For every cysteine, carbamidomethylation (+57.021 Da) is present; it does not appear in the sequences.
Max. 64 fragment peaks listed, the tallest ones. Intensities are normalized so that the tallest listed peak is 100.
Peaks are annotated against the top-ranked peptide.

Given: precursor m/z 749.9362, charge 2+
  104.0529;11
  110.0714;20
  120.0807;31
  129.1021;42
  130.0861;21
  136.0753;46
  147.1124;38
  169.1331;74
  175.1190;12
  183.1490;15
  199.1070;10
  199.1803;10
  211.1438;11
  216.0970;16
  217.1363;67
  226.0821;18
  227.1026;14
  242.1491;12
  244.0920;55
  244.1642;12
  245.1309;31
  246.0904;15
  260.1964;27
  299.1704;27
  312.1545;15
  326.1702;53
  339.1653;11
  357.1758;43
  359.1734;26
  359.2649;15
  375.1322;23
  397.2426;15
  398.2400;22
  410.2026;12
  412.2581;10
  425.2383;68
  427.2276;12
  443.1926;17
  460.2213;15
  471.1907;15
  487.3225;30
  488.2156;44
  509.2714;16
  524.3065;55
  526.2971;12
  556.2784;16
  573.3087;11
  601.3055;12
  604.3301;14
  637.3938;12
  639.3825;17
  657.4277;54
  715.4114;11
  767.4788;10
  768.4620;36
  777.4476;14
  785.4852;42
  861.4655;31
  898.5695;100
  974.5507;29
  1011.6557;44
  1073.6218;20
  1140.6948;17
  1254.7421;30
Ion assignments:
m/z 147.1124: y1+ +K
m/z 260.1964: y2+ +I
m/z 359.2649: y3+ +V
m/z 487.3225: y4+ +Q
m/z 657.4277: y6+ +GI
m/z 785.4852: y7+ +Q
m/z 898.5695: y8+ +I
m/z 1011.6557: y9+ +I
m/z 1140.6948: y10+ +E
m/z 1254.7421: y11+ +N
m/z 245.1309: b2+ +LM
m/z 359.1734: b3+ +N
m/z 488.2156: b4+ +E
m/z 601.3055: b5+ +I
m/z 129.1021: y1-H2O+
m/z 130.0861: y1-NH3+
m/z 768.4620: y7-NH3+
m/z 471.1907: b4-NH3+
m/z 217.1363: a2+
m/z 460.2213: a4+
m/z 573.3087: a5+
m/z 299.1704: internal IQG
m/z 339.1653: internal NEI-H2O
m/z 357.1758: internal NEI
m/z 375.1322: internal MNE
m/z 398.2400: internal GIQV
m/z 427.2276: internal QGIQ
m/z 104.0529: M immonium
What it could be: {"LMNEIIQGIQVIK": 0.55, "IMNELIQGIQVIK": 0.45}

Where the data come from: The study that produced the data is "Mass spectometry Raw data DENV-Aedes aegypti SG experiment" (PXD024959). Organisms in this study: Aedes aegypti and Dengue virus. Protease for the digest: trypsin.